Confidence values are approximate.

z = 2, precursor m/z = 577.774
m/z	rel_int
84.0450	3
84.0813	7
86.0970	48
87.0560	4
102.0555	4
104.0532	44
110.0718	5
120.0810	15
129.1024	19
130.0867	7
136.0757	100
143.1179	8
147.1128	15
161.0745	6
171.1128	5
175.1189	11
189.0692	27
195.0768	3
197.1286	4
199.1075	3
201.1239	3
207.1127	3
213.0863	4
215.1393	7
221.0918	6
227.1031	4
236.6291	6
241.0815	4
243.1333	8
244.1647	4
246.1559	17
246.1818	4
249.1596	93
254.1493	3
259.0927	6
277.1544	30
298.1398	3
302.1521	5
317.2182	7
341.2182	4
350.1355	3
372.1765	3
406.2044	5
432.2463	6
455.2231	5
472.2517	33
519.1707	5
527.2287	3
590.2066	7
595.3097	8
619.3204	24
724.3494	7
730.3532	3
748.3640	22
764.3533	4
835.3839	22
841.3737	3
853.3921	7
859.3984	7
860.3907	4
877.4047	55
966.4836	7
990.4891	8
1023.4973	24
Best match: MGLT[Formyl]EYDAVK
Probability: 90%
Molecular formula: C50H79N11O18S
Calculated mass: 1153.5325 Da
Share of listed intensity explained: 50%
Source protein: arginine kinase (PSYICH_LOCUS4145, A0A9P0CNS8)
Fragment annotation: 136.08 -> Y immonium | 86.10 -> L/I immonium | 104.05 -> M immonium | 189.07 -> b2 | 1023.50 -> y9 | 835.38 -> y7-H2O | 129.10 -> y1-H2O | 147.11 -> y1 | 595.31 -> y5 | 243.13 -> int(LT[Formyl]) | 143.12 -> int(GL-CO) | 966.48 -> y8 | 853.39 -> y7 | 130.09 -> y1-NH3 | 724.35 -> y6 | 84.08 -> K-NH3 immonium | 215.14 -> int(LT[Formyl]-CO) | 317.22 -> y3 | 161.07 -> a2 | 259.09 -> int(T[Formyl]E) | 432.25 -> y4 | 302.15 -> b3 | 171.11 -> int(GL) | 241.08 -> int(T[Formyl]E-H2O) | 102.06 -> E immonium | 246.18 -> y2 | 84.05 -> E-H2O immonium | 372.18 -> int(LT[Formyl]E) | 350.14 -> int(YDA)

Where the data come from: Species: Psylliodes chrysocephalus. Whole bodies of four females pooled, urea/thiourea extraction, chloroform/methanol precipitation, trypsin digestion in RapiGest, C18 StageTip cleanup; nano-LC reversed phase on Q Exactive HF, data-dependent top-10 HCD, label-free quantification in MaxQuant. The sample: material: whole body, adult females (pool of 4). Digestion protease: trypsin. For these spectra the fragmentation method was HCD.